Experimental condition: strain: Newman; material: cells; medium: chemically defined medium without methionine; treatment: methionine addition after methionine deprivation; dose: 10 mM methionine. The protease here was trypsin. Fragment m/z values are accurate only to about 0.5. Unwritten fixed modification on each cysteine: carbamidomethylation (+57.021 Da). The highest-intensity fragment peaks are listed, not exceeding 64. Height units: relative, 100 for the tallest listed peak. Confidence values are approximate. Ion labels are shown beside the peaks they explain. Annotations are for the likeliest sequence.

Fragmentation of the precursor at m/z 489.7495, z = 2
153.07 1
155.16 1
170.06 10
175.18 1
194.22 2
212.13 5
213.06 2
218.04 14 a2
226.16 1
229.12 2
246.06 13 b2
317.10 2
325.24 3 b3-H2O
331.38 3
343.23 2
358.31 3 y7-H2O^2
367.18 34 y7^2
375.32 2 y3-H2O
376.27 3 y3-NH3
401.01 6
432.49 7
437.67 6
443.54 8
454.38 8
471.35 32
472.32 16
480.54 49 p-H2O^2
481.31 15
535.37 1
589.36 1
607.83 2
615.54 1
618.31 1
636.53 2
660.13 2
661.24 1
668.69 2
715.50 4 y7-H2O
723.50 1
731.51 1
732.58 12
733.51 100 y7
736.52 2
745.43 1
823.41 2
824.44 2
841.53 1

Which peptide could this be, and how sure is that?
NMPTAAHTK(+8)
Certainty: very high

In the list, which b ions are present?
b2.